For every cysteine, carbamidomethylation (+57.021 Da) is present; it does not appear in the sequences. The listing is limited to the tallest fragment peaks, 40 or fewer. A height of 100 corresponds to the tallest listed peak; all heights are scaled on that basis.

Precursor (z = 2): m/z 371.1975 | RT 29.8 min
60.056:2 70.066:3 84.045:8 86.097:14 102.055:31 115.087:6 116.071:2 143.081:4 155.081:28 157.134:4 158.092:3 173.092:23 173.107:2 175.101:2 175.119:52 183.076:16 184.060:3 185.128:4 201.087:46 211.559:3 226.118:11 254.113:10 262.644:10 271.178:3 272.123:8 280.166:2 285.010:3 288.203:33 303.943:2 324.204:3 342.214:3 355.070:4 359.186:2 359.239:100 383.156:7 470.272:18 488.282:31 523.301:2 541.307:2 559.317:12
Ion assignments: 175.119 = y1; 288.203 = y2; 359.239 = y3; 488.282 = y4; 559.317 = y5; 280.166 = y5 2+; 183.076 = b2; 254.113 = b3; 383.156 = b4; 158.092 = y1-NH3; 271.178 = y2-NH3; 342.214 = y3-NH3; 470.272 = y4-H2O; 541.307 = y5-H2O; 84.045 = a1; 155.081 = a2; 226.118 = a3; 115.087 = int(AA-CO); 143.081 = int(AA); 157.134 = int(AI-CO); 173.092 = int(AE-CO); 185.128 = int(AI); 201.087 = int(AE); 272.123 = int(AAE); 86.097 = immonium L/I; 102.055 = immonium E
Candidate: (pyro)-QAAEAIR - 99%
Error: -1.7 ppm
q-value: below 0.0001
Source protein: Myosin-4 (Myh4, Q5SX39)
Protein positions: 1639-1645
Neutral mass: 740.380 Da

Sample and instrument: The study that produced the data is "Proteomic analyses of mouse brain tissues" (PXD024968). The analysed material came from Mus musculus. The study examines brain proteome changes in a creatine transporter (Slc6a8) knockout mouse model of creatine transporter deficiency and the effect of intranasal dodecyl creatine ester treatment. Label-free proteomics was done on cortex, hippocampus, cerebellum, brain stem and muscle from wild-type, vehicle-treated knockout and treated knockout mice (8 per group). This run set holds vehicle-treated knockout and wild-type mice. Digestion enzyme: trypsin. Instrument: Q Exactive HF; fragmentation: HCD.